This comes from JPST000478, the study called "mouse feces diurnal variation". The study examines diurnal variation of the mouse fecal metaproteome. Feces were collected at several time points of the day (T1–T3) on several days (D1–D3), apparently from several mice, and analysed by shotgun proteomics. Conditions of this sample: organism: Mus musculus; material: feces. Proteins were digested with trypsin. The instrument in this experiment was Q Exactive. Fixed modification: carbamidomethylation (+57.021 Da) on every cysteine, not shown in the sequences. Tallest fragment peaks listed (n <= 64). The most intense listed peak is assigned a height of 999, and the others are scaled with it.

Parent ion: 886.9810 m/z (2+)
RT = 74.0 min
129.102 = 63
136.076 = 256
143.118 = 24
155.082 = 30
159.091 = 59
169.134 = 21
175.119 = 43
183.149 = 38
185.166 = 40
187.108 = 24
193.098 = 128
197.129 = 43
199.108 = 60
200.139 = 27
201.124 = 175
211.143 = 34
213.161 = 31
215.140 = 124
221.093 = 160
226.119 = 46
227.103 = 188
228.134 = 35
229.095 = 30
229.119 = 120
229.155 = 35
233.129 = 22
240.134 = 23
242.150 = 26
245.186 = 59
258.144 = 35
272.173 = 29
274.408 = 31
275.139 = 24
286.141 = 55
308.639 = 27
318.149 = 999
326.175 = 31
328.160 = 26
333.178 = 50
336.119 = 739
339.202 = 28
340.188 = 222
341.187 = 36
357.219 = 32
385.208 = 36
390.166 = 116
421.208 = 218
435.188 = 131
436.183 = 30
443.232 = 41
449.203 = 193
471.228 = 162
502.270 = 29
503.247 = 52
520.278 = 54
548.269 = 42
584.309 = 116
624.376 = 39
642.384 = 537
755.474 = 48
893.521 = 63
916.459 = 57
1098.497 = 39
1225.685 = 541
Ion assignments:
336.12,b3
1225.69,y11
642.38,y6
136.08,Imm-Y
340.19,PEI internal
421.21,a4
449.20,b4
227.10,PE internal
201.12,DI-CO internal
471.23,PEIM internal
221.09,b2
193.10,a2
229.12,DI internal
584.31,PEIMI internal
129.10,y1-H2O
199.11,PE-CO internal
286.14,VGE internal
520.28,a5
333.18,y3
755.47,y7
197.13,VP internal
548.27,b5
185.17,IV-CO internal
624.38,y6-H2O
183.15,IP-CO internal
258.14,y2-H2O
211.14,IP internal
213.16,IV internal
169.13,VP-CO internal
First choice: GYDIVPEIMIPLVGEK
How sure: probable, 90%
Mods: none
Formula: C82H133N17O24S
Monoisotopic mass: 1771.9430 Da
Share of listed intensity explained: 64%
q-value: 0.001
Stretches of unproven order: G1-Y2, P6-M9, P11-V13, G14-K16